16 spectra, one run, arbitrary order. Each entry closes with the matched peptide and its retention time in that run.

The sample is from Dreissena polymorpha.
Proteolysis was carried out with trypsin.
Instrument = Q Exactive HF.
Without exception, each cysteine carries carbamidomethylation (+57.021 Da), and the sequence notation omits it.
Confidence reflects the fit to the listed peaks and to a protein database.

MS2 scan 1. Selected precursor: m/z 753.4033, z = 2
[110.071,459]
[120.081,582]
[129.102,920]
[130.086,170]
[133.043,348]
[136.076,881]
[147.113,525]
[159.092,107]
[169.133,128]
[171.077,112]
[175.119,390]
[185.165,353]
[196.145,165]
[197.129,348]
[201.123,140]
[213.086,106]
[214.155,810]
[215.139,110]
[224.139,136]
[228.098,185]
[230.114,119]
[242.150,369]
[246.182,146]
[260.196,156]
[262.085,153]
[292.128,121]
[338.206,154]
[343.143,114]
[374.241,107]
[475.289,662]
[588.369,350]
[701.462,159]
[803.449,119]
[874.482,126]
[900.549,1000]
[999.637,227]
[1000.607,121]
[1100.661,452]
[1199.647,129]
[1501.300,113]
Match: GSTCTVAQLLTQVK [firm]
Ion assignments: {"147.113": "y1+", "246.182": "y2+", "374.241": "y3+", "475.289": "y4+", "588.369": "y5+", "701.462": "y6+", "900.549": "y8+", "999.637": "y9+", "1100.661": "y10+", "129.102": "y1-H2O+", "130.086": "y1-NH3+", "228.098": "b3-H2O+", "133.043": "Imm-C(cam)"}
RT: 72.2 min

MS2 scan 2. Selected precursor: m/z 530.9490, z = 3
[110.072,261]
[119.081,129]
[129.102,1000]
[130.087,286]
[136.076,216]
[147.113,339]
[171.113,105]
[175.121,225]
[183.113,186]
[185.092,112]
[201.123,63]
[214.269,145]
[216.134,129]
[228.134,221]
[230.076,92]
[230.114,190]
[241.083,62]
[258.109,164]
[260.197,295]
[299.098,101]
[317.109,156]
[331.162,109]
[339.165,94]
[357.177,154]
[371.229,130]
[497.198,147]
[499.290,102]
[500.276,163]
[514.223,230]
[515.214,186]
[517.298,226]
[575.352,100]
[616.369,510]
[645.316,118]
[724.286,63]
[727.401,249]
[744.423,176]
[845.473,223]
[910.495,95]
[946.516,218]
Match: SKDNSITTQVQELK [firm]
Ion assignments: {"147.113": "y1+", "260.197": "y2+", "517.298": "y4+", "616.369": "y5+", "744.423": "y6+", "845.473": "y7+", "946.516": "y8+", "216.134": "b2+", "331.162": "b3+", "645.316": "b6+", "129.102": "y1-H2O+", "130.087": "y1-NH3+", "371.229": "y3-H2O+", "499.290": "y4-H2O+", "500.276": "y4-NH3+", "727.401": "y6-NH3+", "514.223": "b5-H2O+", "515.214": "b5-NH3+", "258.109": "b5-NH3++", "183.113": "int(SI-H2O)", "201.123": "int(SI)", "228.134": "int(QV)", "230.076": "int(DN)", "230.114": "int(TQ)", "299.098": "int(DNS-H2O)", "317.109": "int(DNS)", "339.165": "int(VQE-H2O)", "357.177": "int(VQE)"}
RT: 40.0 min

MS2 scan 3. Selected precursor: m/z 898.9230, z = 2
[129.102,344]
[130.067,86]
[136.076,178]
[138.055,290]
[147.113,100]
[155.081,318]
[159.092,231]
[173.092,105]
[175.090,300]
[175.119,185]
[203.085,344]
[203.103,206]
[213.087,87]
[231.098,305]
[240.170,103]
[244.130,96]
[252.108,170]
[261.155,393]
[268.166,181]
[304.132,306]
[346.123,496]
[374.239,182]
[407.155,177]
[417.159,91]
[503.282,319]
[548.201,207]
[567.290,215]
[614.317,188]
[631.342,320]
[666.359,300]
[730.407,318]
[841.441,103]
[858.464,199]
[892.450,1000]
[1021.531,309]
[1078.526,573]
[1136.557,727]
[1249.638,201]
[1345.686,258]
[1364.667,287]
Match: MATEDIDYQVQELNK [firm]
Ion assignments: {"147.113": "y1+", "261.155": "y2+", "374.239": "y3+", "503.282": "y4+", "631.342": "y5+", "730.407": "y6+", "858.464": "y7+", "1021.531": "y8+", "1136.557": "y9+", "1249.638": "y10+", "1364.667": "y11+", "203.085": "b2+", "304.132": "b3+", "548.201": "b5+", "129.102": "y1-H2O+", "244.130": "y2-NH3+", "614.317": "y5-NH3+", "841.441": "y7-NH3+", "175.090": "a2+", "155.081": "int(AT-H2O)", "173.092": "int(AT)", "203.103": "int(TE-CO)", "213.087": "int(TE-H2O)", "231.098": "int(TE)", "346.123": "int(TED)", "407.155": "int(DYQ)", "417.159": "int(ATED)", "136.076": "Imm-Y"}
RT: 60.7 min

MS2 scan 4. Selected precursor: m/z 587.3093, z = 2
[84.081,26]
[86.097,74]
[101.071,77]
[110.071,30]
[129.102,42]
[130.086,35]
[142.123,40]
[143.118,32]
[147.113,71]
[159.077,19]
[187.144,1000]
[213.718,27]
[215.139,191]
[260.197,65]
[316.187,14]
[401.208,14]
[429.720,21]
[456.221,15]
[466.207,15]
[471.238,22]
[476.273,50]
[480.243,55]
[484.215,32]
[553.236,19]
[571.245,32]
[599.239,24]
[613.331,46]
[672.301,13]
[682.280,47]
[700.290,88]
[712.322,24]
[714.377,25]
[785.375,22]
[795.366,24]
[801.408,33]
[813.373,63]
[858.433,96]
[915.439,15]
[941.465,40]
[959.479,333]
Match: TITGSTHSEIK [firm]
Ion assignments: {"147.113": "y1+", "260.197": "y2+", "476.273": "y4+", "613.331": "y5+", "714.377": "y6+", "801.408": "y7+", "401.208": "y7++", "858.433": "y8+", "429.720": "y8++", "959.479": "y9+", "480.243": "y9++", "215.139": "b2+", "316.187": "b3+", "785.375": "b8+", "129.102": "y1-H2O+", "130.086": "y1-NH3+", "941.465": "y9-H2O+", "471.238": "y9-H2O++", "187.144": "a2+", "159.077": "int(TG)", "84.081": "Imm-K-NH3", "86.097": "Imm-L/I", "110.071": "Imm-H"}
RT: 17.6 min

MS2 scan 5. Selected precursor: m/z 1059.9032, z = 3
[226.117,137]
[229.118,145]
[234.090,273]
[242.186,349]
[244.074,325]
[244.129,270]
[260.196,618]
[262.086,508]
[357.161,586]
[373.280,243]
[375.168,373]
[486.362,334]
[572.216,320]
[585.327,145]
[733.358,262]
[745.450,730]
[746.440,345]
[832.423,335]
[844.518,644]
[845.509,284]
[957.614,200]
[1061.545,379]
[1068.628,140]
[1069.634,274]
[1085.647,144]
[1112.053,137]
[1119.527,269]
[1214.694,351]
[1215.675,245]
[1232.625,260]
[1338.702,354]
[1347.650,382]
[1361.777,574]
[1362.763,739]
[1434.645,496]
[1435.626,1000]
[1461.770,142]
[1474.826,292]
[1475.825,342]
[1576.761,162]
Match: CTLKTEVTGEIDLDKLFEQLVGSDLILK [firm]
Ion assignments: {"260.196": "y2+", "373.280": "y3+", "486.362": "y4+", "745.450": "y7+", "844.518": "y8+", "957.614": "y9+", "1085.647": "y10+", "1214.694": "y11+", "1361.777": "y12+", "1474.826": "y13+", "262.086": "b2+", "375.168": "b3+", "733.358": "b6+", "832.423": "b7+", "1119.527": "b10+", "1232.625": "b11+", "1347.650": "b12+", "242.186": "y2-H2O+", "1068.628": "y10-NH3+", "244.074": "b2-H2O+", "357.161": "b3-H2O+", "234.090": "a2+", "229.118": "int(EV)", "244.129": "int(DK)", "1475.825": "y13+ isotope"}
RT: 92.5 min

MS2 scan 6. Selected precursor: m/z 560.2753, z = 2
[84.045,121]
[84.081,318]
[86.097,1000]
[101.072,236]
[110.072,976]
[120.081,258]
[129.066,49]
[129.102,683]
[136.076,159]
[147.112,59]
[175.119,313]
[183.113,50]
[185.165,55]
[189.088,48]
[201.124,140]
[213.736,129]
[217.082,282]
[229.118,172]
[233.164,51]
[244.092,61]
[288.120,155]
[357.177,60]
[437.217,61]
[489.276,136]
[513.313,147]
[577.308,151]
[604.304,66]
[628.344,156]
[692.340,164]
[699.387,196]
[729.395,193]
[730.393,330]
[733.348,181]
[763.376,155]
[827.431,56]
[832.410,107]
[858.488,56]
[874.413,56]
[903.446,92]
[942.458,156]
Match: IDQADAM[Oxidation]IAR [firm]
Ion assignments: {"175.119": "y1+", "577.308": "y5+", "692.340": "y6+", "763.376": "y7+", "229.118": "b2+", "357.177": "b3+", "513.313": "y5-CH4SO+", "628.344": "y6-CH4SO+", "827.431": "y8-CH4SO+", "437.217": "y8-H2O++", "942.458": "y9-CH4SO+", "201.124": "a2+", "84.045": "Imm-Q-NH3", "86.097": "Imm-L/I", "101.072": "Imm-Q"}
RT: 31.1 min

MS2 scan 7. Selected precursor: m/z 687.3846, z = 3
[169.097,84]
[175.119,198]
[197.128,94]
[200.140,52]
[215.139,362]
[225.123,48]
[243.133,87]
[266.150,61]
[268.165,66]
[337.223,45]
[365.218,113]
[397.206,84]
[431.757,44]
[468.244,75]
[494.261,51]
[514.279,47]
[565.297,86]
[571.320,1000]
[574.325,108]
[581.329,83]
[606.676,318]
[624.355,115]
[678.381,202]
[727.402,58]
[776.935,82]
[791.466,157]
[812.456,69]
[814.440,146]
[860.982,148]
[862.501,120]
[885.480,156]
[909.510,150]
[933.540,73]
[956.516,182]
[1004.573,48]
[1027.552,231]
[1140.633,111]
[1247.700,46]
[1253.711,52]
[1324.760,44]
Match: ELPPAVEALLAAAKDPIADR [firm]
Ion assignments: {"175.119": "y1+", "571.320": "y5+", "814.440": "y7+", "885.480": "y8+", "956.516": "y9+", "1027.552": "y10+", "514.279": "y10++", "1140.633": "y11+", "1253.711": "y12+", "1324.760": "y13+", "727.402": "y14++", "776.935": "y15++", "812.456": "y16++", "860.982": "y17++", "574.325": "y17+++", "909.510": "y18++", "606.676": "y18+++", "243.133": "b2+", "225.123": "b2-H2O+", "215.139": "a2+", "169.097": "int(PA)", "200.140": "int(AK)", "266.150": "int(PPA)", "268.165": "int(PAV)", "365.218": "int(PPAV)", "397.206": "int(PAVE)", "468.244": "int(PAVEA)", "494.261": "int(PPAVE)", "565.297": "int(PPAVEA)", "581.329": "int(PAVEAL)"}
RT: 86.2 min

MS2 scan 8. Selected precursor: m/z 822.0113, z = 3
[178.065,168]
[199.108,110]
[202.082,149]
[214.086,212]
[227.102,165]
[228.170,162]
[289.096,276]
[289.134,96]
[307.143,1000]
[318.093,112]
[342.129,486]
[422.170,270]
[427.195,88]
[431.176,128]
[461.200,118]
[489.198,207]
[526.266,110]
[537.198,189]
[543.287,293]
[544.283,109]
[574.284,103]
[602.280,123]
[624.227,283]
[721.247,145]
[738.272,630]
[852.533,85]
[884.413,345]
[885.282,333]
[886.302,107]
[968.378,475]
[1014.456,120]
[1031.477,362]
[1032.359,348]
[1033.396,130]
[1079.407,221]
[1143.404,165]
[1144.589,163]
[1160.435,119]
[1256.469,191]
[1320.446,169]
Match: VKNSNPEDFLCQFM[Oxidation]NSDDCK [firm]
Ion assignments: {"307.143": "y2+", "422.170": "y3+", "537.198": "y4+", "624.227": "y5+", "738.272": "y6+", "1160.435": "y9+", "228.170": "b2+", "543.287": "b5+", "884.413": "b8+", "1031.477": "b9+", "289.134": "y2-H2O+", "721.247": "y6-NH3+", "968.378": "y8-CH4SO+", "1143.404": "y9-NH3+", "1256.469": "y10-CH4SO+", "526.266": "b5-NH3+", "1014.456": "b9-NH3+", "199.108": "int(PE-CO)", "202.082": "int(NS)", "227.102": "int(PE)", "289.096": "int(CQ)", "318.093": "int(SDD)", "342.129": "int(PED)", "489.198": "int(PEDF)", "602.280": "int(PEDFL)"}
RT: 66.2 min

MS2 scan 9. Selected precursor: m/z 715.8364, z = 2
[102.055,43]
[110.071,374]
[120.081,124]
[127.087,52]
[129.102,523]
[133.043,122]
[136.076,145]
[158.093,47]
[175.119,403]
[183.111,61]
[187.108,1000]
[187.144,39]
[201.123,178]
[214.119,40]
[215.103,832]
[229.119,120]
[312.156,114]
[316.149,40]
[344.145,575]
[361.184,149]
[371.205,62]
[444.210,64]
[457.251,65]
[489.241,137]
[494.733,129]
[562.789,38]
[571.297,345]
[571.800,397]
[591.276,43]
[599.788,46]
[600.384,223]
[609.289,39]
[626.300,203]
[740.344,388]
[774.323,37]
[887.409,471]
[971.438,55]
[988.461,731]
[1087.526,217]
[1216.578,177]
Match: DVEVTFNHQGER [firm]
Ion assignments: {"175.119": "y1+", "361.184": "y3+", "489.241": "y4+", "626.300": "y5+", "740.344": "y6+", "887.409": "y7+", "444.210": "y7++", "988.461": "y8+", "494.733": "y8++", "1087.526": "y9+", "1216.578": "y10+", "215.103": "b2+", "344.145": "b3+", "158.093": "y1-NH3+", "971.438": "y8-NH3+", "599.788": "y10-H2O++", "187.108": "a2+", "316.149": "a3+", "183.111": "int(VT-H2O)", "201.123": "int(VT)", "229.119": "int(VE)", "102.055": "Imm-E", "110.071": "Imm-H", "120.081": "Imm-F"}
RT: 35.8 min

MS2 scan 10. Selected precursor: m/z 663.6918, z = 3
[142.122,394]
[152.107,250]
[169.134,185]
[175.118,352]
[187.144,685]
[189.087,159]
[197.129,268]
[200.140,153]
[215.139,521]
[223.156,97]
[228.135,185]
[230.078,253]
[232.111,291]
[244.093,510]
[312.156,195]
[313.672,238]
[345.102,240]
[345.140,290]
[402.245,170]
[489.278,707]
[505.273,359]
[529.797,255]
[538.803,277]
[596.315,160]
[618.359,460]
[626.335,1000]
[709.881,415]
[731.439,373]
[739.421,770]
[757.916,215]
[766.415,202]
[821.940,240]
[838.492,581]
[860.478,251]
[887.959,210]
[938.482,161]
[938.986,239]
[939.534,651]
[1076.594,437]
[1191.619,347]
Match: LTDQLNLDHTVIHSINR [firm]
Ion assignments: {"175.118": "y1+", "402.245": "y3+", "489.278": "y4+", "626.335": "y5+", "313.672": "y5++", "739.421": "y6+", "838.492": "y7+", "939.534": "y8+", "1076.594": "y9+", "538.803": "y9++", "1191.619": "y10+", "596.315": "y10++", "709.881": "y12++", "766.415": "y13++", "887.959": "y15++", "938.482": "y16++", "215.139": "b2+", "529.797": "y9-H2O++", "821.940": "y14-NH3++", "197.129": "b2-H2O+", "312.156": "b3-H2O+", "187.144": "a2+", "200.140": "int(LN-CO)", "228.135": "int(LN)", "244.093": "int(DQ)", "345.140": "int(TDQ)", "938.986": "y16++ isotope"}
RT: 54.1 min

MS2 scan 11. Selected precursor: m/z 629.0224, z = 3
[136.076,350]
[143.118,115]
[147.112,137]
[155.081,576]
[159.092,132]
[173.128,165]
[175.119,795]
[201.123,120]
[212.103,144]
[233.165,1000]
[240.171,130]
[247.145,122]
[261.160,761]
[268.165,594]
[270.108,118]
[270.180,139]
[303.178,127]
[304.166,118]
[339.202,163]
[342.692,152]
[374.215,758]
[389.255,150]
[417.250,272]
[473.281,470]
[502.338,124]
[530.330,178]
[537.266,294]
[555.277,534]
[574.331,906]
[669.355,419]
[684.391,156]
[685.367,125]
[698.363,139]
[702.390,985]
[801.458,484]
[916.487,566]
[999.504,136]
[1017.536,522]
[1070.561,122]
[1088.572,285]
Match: LFVGLPGLATDVQTVAQR [firm]
Ion assignments: {"175.119": "y1+", "303.178": "y2+", "374.215": "y3+", "473.281": "y4+", "574.331": "y5+", "702.390": "y6+", "801.458": "y7+", "916.487": "y8+", "1017.536": "y9+", "1088.572": "y10+", "261.160": "b2+", "417.250": "b4+", "530.330": "b5+", "685.367": "y6-NH3+", "342.692": "y6-H2O++", "1070.561": "y10-H2O+", "669.355": "y13-H2O++", "233.165": "a2+", "389.255": "a4+", "502.338": "a5+", "155.081": "int(PG)", "173.128": "int(TV-CO)", "201.123": "int(TV)", "247.145": "int(FV)", "268.165": "int(GLP)", "270.180": "int(VGL)", "304.166": "int(FVG)", "339.202": "int(PGLA)", "555.277": "int(PGLATD)"}
RT: 82.4 min

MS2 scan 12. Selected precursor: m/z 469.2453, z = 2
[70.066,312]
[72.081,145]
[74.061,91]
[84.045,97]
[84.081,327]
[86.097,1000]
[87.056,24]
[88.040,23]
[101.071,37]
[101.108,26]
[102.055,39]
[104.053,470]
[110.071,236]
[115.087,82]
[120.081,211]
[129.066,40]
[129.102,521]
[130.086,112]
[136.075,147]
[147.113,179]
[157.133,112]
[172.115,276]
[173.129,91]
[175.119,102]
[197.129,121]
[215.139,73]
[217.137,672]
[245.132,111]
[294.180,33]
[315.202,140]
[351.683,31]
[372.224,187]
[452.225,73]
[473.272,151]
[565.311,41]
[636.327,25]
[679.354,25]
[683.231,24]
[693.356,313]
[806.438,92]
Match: MLGYTGPAK [firm]
Ion assignments: {"147.113": "y1+", "315.202": "y3+", "372.224": "y4+", "473.272": "y5+", "693.356": "y7+", "806.438": "y8+", "245.132": "b2+", "129.102": "y1-H2O+", "130.086": "y1-NH3+", "217.137": "a2+", "70.066": "Imm-P", "74.061": "Imm-T", "84.081": "Imm-K-NH3", "86.097": "Imm-L/I", "101.108": "Imm-K", "104.053": "Imm-M", "136.075": "Imm-Y"}
RT: 37.9 min

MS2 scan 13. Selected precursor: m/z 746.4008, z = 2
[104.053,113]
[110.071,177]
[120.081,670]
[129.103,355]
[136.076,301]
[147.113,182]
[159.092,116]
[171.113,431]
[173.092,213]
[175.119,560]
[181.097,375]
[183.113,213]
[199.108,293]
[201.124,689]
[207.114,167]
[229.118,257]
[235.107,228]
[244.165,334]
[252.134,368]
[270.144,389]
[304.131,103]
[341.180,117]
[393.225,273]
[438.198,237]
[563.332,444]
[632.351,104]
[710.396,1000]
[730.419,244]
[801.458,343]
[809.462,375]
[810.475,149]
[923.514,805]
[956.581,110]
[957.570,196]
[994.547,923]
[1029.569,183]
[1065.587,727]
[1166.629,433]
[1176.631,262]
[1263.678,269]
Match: LDPTAANVFGIAFR [firm]
Ion assignments: {"175.119": "y1+", "393.225": "y3+", "563.332": "y5+", "710.396": "y6+", "809.462": "y7+", "923.514": "y8+", "994.547": "y9+", "1065.587": "y10+", "1166.629": "y11+", "1263.678": "y12+", "632.351": "y12++", "229.118": "b2+", "201.124": "a2+", "171.113": "int(GI)", "173.092": "int(TA)", "181.097": "int(PT-H2O)", "199.108": "int(PT)", "252.134": "int(PTA-H2O)", "270.144": "int(PTA)", "341.180": "int(PTAA)", "120.081": "Imm-F"}
RT: 83.4 min

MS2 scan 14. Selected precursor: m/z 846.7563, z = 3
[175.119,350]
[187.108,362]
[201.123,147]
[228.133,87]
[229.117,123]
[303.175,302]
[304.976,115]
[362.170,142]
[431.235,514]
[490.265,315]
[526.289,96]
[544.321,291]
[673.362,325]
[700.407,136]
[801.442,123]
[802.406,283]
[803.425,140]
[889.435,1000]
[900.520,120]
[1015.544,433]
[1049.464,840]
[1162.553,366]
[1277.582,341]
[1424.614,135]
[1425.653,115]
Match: DVKFPLSLDVFDLCSEELQQR [firm]
Ion assignments: {"175.119": "y1+", "303.175": "y2+", "431.235": "y3+", "544.321": "y4+", "673.362": "y5+", "802.406": "y6+", "889.435": "y7+", "1049.464": "y8+", "1162.553": "y9+", "1277.582": "y10+", "490.265": "b4+", "700.407": "b6+", "900.520": "b8+", "1015.544": "b9+", "187.108": "a2+", "201.123": "int(LS)", "229.117": "int(LD)", "362.170": "int(DVF)", "526.289": "int(PLSLD)"}
RT: 87.9 min

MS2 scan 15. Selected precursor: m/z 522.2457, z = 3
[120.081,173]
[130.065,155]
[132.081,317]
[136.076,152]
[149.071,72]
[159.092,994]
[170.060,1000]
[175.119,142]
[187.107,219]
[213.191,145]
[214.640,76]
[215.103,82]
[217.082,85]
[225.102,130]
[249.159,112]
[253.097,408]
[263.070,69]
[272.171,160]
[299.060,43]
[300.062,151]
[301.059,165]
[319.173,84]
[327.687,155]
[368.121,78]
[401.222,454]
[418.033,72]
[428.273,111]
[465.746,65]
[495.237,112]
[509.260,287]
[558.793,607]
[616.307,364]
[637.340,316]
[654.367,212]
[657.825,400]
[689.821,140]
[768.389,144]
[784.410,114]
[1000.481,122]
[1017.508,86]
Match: WM[Oxidation]DVSEFPERPR [firm]
Ion assignments: {"175.119": "y1+", "272.171": "y2+", "428.273": "y3+", "214.640": "y3++", "654.367": "y5+", "327.687": "y5++", "401.222": "y6++", "465.746": "y7++", "1017.508": "y8+", "509.260": "y8++", "558.793": "y9++", "616.307": "y10++", "689.821": "y11++", "637.340": "y5-NH3+", "319.173": "y5-NH3++", "784.410": "y6-NH3+", "1000.481": "y8-NH3+", "657.825": "y11-CH4SO++", "187.107": "int(VS)", "215.103": "int(DV)", "217.082": "int(SE)", "263.070": "int(M[Oxidation]D)", "120.081": "Imm-F", "159.092": "Imm-W"}
RT: 48.1 min

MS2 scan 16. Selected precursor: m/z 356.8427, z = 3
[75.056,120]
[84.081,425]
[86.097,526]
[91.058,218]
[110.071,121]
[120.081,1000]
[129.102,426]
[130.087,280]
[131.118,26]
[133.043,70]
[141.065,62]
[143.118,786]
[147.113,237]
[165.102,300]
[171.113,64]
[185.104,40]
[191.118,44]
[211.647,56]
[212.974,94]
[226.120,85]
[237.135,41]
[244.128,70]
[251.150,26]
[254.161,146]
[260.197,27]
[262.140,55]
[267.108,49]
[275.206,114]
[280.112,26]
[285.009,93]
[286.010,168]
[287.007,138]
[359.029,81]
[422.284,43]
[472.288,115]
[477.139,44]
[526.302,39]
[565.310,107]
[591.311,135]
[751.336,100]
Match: GIFCSNDKK [firm]
Ion assignments: {"147.113": "y1+", "275.206": "y2+", "591.311": "y5+", "751.336": "y6+", "171.113": "b2+", "129.102": "y1-H2O+", "130.087": "y1-NH3+", "244.128": "y4-NH3++", "143.118": "a2+", "477.139": "int(CSND)", "84.081": "Imm-K-NH3", "86.097": "Imm-L/I", "120.081": "Imm-F", "133.043": "Imm-C(cam)"}
RT: 20.8 min